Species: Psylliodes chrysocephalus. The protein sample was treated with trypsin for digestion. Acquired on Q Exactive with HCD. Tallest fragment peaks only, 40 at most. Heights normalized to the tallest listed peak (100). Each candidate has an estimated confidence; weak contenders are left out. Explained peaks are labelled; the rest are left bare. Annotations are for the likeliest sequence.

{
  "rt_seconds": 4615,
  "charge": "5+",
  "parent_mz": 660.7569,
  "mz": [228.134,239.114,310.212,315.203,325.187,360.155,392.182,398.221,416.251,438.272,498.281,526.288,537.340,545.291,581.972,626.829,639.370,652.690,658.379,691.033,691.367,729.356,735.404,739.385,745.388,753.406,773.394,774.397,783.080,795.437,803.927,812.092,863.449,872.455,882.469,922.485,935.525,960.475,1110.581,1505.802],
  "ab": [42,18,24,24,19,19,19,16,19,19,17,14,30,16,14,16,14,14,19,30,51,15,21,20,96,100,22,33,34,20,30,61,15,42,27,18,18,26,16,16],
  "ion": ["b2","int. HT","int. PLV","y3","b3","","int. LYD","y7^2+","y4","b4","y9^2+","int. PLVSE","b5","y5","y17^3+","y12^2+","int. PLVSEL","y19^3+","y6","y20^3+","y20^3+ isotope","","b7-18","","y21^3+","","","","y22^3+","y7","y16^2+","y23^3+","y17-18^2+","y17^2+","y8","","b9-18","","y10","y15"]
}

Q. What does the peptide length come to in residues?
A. 31 residues.

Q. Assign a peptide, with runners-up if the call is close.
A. INPLVSELSLYDLVHTPGVAADLSHIETPAK (firm)

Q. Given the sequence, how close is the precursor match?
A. We calculate m/z 660.7563, so the error is +1.0 ppm.